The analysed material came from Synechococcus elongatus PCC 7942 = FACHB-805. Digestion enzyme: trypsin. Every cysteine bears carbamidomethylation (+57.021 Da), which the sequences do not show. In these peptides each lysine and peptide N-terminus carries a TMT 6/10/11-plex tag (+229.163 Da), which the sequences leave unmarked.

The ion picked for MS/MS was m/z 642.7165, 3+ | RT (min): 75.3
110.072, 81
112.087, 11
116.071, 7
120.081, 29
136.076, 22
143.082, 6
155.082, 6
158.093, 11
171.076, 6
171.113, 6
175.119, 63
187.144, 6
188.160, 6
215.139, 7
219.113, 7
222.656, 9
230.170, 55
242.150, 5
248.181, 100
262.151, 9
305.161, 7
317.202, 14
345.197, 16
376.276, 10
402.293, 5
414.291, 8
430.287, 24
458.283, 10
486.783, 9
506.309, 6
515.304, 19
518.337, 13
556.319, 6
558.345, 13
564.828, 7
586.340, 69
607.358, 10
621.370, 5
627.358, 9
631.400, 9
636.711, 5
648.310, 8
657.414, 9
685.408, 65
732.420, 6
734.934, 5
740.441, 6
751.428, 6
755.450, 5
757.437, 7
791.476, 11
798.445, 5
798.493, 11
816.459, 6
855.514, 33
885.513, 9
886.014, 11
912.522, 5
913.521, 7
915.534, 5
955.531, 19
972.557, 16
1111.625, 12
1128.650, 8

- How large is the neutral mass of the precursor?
  Multiplying (m/z − 1.00728) by 3 gives a neutral mass of 1925.128 Da.

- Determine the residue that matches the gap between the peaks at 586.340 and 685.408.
  The residue mass of valine (V) is 99.068, which matches the gap of 99.068.

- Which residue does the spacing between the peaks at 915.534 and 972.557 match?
  The residue mass of glycine (G) is 57.021, which matches the gap of 57.023.

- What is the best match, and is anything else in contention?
  1. DLGAVLGVGGTLAELRR | 0.99

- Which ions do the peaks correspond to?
  175.12: y1, 222.66: y3^2, 915.53: y8, 972.56: y9, 486.78: y9^2, 1128.65: y11, 564.83: y11^2, 621.37: y12^2, 734.93: y15^2, 791.48: y16^2, 345.20: b1, 458.28: b2, 515.30: b3, 586.34: b4, 685.41: b5, 798.49: b6, 855.51: b7, 158.09: y1-NH3, 556.32: y4-NH3, 627.36: y5-NH3, 740.44: y6-NH3, 955.53: y9-NH3, 1111.63: y11-NH3, 317.20: a1, 430.29: a2, 558.35: a4, 657.41: a5, 636.71: precursor-H2O^3, 171.11: LG internal, 187.14: TL-CO internal, 215.14: TL internal, 242.15: LGA internal, 112.09: imm R-NH3, 230.17: whole tag

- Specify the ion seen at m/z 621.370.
  m/z: 621.370 | Ion: y12^2 | Description: the last 12 residues (LGVGGTLAELRR), charge 2+